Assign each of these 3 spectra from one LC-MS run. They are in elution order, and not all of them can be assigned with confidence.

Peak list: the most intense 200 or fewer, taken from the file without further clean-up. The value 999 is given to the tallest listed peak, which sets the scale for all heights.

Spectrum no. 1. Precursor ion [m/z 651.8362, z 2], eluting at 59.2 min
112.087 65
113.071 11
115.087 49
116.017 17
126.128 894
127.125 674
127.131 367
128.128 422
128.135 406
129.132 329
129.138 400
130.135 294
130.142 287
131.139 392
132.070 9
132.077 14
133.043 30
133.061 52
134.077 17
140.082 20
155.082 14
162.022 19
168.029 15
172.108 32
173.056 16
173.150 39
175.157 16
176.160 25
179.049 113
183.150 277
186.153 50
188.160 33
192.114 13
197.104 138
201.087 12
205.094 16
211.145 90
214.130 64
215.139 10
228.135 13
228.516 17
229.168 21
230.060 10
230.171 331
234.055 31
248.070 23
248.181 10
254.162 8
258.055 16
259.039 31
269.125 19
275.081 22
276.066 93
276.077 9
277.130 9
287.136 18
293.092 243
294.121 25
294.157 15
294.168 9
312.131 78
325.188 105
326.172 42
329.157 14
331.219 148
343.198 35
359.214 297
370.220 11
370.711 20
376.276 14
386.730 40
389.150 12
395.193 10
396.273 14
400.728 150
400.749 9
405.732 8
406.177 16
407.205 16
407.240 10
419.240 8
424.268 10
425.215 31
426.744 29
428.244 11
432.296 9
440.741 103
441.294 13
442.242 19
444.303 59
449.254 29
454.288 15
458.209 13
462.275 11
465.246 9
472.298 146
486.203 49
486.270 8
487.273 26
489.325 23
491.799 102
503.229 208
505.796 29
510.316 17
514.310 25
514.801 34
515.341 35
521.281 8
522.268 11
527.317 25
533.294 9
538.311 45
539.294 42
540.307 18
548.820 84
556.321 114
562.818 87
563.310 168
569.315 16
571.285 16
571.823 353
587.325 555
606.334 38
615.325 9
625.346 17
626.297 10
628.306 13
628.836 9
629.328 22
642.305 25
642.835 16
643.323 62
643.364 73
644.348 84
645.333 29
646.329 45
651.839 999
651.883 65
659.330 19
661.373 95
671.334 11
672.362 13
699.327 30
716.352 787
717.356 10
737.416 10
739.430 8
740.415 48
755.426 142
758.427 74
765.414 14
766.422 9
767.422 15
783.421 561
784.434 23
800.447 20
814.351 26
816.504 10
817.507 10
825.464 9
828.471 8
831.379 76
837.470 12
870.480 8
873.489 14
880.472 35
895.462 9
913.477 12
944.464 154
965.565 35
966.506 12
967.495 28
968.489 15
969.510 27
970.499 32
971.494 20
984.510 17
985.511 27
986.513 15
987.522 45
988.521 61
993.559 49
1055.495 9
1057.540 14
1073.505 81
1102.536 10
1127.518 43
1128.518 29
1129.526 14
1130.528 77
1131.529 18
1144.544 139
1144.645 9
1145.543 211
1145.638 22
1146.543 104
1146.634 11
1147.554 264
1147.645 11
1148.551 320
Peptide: [TMT6plex]-EIDGRPINC[Carbamidomethyl]
Certainty: 0.99
PTMs: a TMT 6/10/11-plex tag on the N-terminus and carbamidomethylation on C9; Formula: C51[13C]4H92N15[15N]O18S; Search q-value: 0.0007; Protein's organism: Saccharomyces cerevisiae; Cleavage: one end was not made by the enzyme; Stretches of unproven order: none
Explained peaks: 112.087 = imm. R-NH3; 126.128 = reporter ion; 127.125 = reporter ion; 127.131 = reporter ion; 128.128 = reporter ion; 128.135 = reporter ion; 129.132 = reporter ion; 129.138 = reporter ion; 130.135 = reporter ion; 130.142 = reporter ion; 131.139 = reporter ion; 133.043 = imm. C(cam); 173.056 = internal DG; 179.049 = y1; 183.150 = internal PI-CO; 211.145 = internal PI; 214.130 = internal GR; 228.135 = internal IN; 230.171 = intact tag; 254.162 = internal RP; 275.081 = y2-H2O; 276.066 = y2-NH3; 293.092 = y2; 325.188 = internal PIN; 329.157 = internal DGR; 331.219 = a1; 359.214 = b1; 389.150 = y3-NH3; 400.728 = b5 2+; 406.177 = y3; 424.268 = internal GRPI; 440.741 = b6-NH3 2+; 442.242 = internal IDGR; 444.303 = a2; 449.254 = b6 2+; 454.288 = b2-H2O; 472.298 = b2; 486.203 = y4-NH3; 503.229 = y4; 505.796 = b7 2+; 562.818 = b8 2+; 569.315 = b3-H2O; 587.325 = b3; 642.305 = y5-NH3; 642.835 = p-H2O 2+; 643.323 = p-NH3 2+; 644.348 = b4; 651.839 = p 2+; 659.330 = y5; 699.327 = y6-NH3; 716.352 = y6; 717.356 = y6 M+1; 783.421 = b5-NH3; 800.447 = b5; 814.351 = y7-NH3; 831.379 = y7; 880.472 = b6-NH3; 944.464 = y8; 993.559 = b7-NH3

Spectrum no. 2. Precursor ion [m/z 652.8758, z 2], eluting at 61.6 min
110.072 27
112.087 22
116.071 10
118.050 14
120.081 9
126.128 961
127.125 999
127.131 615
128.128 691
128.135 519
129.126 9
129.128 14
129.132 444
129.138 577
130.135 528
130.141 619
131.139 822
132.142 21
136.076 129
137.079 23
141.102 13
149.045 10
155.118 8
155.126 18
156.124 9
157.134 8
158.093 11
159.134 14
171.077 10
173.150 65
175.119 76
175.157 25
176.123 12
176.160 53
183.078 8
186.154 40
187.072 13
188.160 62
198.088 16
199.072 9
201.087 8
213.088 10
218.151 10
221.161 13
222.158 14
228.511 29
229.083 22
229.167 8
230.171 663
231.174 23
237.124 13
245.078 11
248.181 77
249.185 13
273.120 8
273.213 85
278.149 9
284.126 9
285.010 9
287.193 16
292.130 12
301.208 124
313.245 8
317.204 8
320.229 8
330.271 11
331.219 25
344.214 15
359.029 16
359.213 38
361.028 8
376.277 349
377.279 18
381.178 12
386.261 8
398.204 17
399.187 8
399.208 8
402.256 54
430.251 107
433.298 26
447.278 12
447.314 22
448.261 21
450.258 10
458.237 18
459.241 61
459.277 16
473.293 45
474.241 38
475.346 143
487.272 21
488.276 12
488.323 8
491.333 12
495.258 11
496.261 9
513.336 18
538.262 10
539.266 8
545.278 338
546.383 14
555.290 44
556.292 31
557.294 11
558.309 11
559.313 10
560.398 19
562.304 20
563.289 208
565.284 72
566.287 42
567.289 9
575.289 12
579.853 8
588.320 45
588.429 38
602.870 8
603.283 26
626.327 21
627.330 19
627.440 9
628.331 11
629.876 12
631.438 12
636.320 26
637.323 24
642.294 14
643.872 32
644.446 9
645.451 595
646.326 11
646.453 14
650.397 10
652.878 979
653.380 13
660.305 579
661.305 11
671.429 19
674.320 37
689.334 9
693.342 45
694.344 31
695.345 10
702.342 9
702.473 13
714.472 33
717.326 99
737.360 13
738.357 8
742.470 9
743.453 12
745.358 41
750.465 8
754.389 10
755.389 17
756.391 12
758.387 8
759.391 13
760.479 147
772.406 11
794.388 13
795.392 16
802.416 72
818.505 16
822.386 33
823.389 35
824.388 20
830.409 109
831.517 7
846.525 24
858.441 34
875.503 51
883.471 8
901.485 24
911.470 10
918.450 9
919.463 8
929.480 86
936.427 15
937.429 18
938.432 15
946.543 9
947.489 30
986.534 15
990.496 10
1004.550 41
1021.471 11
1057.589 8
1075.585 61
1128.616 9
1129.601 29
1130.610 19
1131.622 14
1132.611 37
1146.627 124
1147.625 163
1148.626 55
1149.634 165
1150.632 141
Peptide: [TMT6plex]-EDEAALAK[TMT6plex]
Certainty: 0.80
Explained peaks: 126.128 = reporter ion; 127.125 = reporter ion; 127.131 = reporter ion; 128.128 = reporter ion; 128.135 = reporter ion; 129.126 = reporter ion; 129.128 = reporter ion; 129.132 = reporter ion; 129.138 = reporter ion; 130.135 = reporter ion; 130.141 = reporter ion; 131.139 = reporter ion; 132.142 = reporter ion M+1; 230.171 = intact tag; 231.174 = intact tag M+1; 331.219 = a1; 359.213 = b1; 376.277 = y1; 377.279 = y1 M+1; 447.314 = y2; 474.241 = b2; 560.398 = y3; 575.289 = a3; 603.283 = b3; 631.438 = y4; 643.872 = p-H2O 2+; 646.326 = a4; 652.878 = p 2+; 653.380 = p 2+ M+1; 674.320 = b4; 702.473 = y5; 745.358 = b5; 831.517 = y6; 858.441 = b6; 901.485 = a7; 911.470 = b7-H2O; 929.480 = b7; 946.543 = y7

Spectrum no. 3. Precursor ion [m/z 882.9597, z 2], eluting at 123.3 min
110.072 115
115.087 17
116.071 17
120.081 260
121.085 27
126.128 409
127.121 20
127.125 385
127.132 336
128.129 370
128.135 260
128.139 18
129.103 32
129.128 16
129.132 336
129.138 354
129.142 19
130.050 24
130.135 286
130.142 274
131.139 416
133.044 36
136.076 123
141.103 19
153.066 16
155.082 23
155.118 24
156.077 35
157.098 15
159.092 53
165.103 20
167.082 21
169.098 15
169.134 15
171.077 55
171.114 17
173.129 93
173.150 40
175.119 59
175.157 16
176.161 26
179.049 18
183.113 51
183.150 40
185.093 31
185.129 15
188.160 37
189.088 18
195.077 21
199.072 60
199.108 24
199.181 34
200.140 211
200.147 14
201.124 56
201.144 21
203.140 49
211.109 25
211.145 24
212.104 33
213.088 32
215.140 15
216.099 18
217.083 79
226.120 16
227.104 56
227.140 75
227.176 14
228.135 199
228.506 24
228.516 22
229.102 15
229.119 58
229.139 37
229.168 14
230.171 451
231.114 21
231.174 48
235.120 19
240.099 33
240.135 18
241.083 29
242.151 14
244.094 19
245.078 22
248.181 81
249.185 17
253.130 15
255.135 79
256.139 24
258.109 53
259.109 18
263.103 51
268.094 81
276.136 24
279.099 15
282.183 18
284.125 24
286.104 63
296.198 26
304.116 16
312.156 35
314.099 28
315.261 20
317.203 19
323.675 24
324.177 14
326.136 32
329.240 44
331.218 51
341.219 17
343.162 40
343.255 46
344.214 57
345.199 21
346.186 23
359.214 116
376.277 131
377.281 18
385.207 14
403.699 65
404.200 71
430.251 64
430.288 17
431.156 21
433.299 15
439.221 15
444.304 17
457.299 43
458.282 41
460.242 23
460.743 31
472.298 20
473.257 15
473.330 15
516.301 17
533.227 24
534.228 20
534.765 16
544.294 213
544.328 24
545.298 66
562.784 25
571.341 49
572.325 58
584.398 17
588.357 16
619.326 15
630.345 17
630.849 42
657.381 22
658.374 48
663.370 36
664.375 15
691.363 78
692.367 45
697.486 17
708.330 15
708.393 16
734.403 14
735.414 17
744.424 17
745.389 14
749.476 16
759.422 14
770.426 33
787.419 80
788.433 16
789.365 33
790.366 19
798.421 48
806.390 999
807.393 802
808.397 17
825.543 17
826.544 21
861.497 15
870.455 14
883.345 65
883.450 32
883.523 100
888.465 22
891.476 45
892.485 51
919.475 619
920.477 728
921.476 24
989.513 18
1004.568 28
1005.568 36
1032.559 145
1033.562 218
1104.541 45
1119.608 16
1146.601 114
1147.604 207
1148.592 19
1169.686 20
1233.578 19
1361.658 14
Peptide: [TMT6plex]-EANFDLINIDTSIA
Certainty: 0.99
PTMs: a TMT 6/10/11-plex tag on the N-terminus; Formula: C75[13C]4H126N17[15N]O27; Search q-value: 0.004; Protein's organism: Saccharomyces cerevisiae; Cleavage: one end was not made by the enzyme; Stretches of unproven order: I9-S12, I13-A14
Explained peaks: 120.081 = imm. F; 121.085 = imm. F M+1; 126.128 = reporter ion; 127.121 = reporter ion; 127.125 = reporter ion; 127.132 = reporter ion; 128.129 = reporter ion; 128.135 = reporter ion; 128.139 = reporter ion; 129.128 = reporter ion; 129.132 = reporter ion; 129.138 = reporter ion; 129.142 = reporter ion; 130.135 = reporter ion; 130.142 = reporter ion; 131.139 = reporter ion; 185.129 = y2-H2O; 203.140 = y2; 230.171 = intact tag; 231.174 = intact tag M+1; 286.104 = internal DTS-H2O; 304.116 = internal DTS; 331.218 = a1; 341.219 = internal LIN; 343.162 = internal NID; 359.214 = b1; 430.251 = b2; 516.301 = a3; 544.294 = b3; 545.298 = b3 M+1; 619.326 = y6; 663.370 = a4; 664.375 = a4 M+1; 691.363 = b4; 692.367 = b4 M+1; 789.365 = b5-NH3; 790.366 = b5-NH3 M+1; 806.390 = b5; 807.393 = b5 M+1; 808.397 = b5 M+2; 891.476 = a6; 892.485 = a6 M+1; 919.475 = b6; 1004.568 = a7; 1032.559 = b7; 1146.601 = b8

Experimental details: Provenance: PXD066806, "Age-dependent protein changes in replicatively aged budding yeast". organism=Saccharomyces cerevisiae. Nuclei isolated with a kit, bead-beaten in urea buffer, reduced, alkylated, methanol/chloroform precipitated, trypsin digested, C18 desalted, TMT labelled and pooled; nano C18 LC, 2 h gradient, Q Exactive HF-X, HCD MS2. Sample details: strain: BY4743 (diploid); material: isolated nuclei. Cleaved with trypsin.